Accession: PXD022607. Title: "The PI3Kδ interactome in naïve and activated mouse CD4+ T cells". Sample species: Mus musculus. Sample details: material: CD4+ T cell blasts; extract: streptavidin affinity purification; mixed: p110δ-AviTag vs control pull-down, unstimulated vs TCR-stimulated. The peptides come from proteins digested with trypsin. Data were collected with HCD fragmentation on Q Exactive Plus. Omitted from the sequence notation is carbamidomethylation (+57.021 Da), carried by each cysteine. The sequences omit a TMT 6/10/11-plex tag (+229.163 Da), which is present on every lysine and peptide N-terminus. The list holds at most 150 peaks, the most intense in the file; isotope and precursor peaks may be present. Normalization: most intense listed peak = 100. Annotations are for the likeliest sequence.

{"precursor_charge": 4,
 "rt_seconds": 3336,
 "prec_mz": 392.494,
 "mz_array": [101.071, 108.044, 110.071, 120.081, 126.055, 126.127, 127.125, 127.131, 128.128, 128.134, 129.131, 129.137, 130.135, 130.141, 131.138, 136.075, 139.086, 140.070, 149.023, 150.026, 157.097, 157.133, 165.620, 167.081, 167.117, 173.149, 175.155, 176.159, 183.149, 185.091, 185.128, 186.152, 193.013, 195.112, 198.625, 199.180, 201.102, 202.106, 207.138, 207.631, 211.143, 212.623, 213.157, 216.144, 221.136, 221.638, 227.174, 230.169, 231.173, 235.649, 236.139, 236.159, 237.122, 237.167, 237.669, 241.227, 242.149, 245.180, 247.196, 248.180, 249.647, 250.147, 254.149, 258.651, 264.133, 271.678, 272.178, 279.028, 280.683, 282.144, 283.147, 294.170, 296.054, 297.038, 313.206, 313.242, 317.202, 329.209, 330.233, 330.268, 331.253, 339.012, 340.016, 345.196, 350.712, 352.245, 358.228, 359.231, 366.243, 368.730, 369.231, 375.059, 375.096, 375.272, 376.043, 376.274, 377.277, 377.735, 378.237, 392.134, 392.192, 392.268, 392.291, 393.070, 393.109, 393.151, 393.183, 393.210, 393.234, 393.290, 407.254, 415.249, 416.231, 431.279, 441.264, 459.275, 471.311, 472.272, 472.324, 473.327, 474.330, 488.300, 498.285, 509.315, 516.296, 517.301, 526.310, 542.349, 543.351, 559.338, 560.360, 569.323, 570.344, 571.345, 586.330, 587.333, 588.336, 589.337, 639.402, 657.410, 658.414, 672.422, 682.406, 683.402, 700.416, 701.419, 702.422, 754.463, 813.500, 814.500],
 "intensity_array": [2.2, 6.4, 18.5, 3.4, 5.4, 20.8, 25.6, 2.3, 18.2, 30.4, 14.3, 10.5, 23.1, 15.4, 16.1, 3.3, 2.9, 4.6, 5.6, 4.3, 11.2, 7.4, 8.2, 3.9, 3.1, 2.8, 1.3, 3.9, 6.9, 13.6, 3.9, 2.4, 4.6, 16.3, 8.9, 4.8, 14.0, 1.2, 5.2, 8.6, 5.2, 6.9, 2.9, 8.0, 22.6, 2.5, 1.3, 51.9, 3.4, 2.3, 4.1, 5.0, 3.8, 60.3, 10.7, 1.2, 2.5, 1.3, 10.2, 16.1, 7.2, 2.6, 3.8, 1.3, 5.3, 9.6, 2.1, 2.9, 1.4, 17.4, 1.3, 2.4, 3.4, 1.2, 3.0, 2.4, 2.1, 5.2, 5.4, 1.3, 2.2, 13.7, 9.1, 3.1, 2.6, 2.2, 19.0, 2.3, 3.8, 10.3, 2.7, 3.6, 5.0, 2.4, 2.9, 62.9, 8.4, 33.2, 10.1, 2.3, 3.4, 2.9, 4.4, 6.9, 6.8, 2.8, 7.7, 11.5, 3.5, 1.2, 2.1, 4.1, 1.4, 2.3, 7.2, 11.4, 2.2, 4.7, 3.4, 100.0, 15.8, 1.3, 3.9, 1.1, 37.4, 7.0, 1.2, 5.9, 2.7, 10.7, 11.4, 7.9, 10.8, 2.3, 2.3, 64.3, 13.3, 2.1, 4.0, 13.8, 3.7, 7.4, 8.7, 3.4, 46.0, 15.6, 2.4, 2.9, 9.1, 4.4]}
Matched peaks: 376.274 = y(1), 473.327 = y(2), 237.167 = y(2)++, 560.360 = y(3), 280.683 = y(3)++, 657.410 = y(4), 329.209 = y(4)++, 754.463 = y(5), 377.735 = y(5)++, 358.228 = b(1), 459.275 = b(2), 516.296 = b(3), 587.333 = b(4), 700.416 = b(5), 813.500 = b(6), 542.349 = y(3)-H2O, 271.678 = y(3)-H2O++, 639.402 = y(4)-H2O, 368.730 = y(5)-H2O++, 441.264 = b(2)-H2O, 498.285 = b(3)-H2O, 569.323 = b(4)-H2O, 682.406 = b(5)-H2O, 330.233 = a(1), 431.279 = a(2), 488.300 = a(3), 559.338 = a(4), 672.422 = a(5), 157.097 = internal-PS-CO, 157.133 = internal-AI-CO, 167.081 = internal-PS-H2O, 167.117 = internal-PP-CO, 183.149 = internal-LP-CO, 185.091 = internal-PS, 185.128 = internal-AI, 195.112 = internal-PP, 199.180 = internal-IL-CO, 211.143 = internal-LP, 227.174 = internal-IL, 242.149 = internal-GAI, 264.133 = internal-PPS-H2O, 282.144 = internal-PPS, 101.071 = immonium Q, 230.169 = cleaved tag, 126.127 = reporter, 127.125 = reporter, 127.131 = reporter, 128.128 = reporter, 128.134 = reporter, 129.131 = reporter, 129.137 = reporter, 130.135 = reporter, 130.141 = reporter, 131.138 = reporter, 231.173 = cleaved tag iso1, 237.669 = y(2)++ iso1, 272.178 = y(3)-H2O++ iso1, 283.147 = internal-PPS iso1, 359.231 = b(1) iso1, 369.231 = y(5)-H2O++ iso1, 377.277 = y(1) iso1, 378.237 = y(5)++ iso1, 474.330 = y(2) iso1, 517.301 = b(3) iso1, 543.351 = y(3)-H2O iso1, 588.336 = b(4) iso1, 589.337 = b(4) iso2, 658.414 = y(4) iso1, 701.419 = b(5) iso1, 702.422 = b(5) iso2, 814.500 = b(6) iso1
Assignment: QTGAILPPSPK [secure]
Bonds covered: 10 of 10; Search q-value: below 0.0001; Taxon: Mus musculus; Residues whose order the peaks leave open: none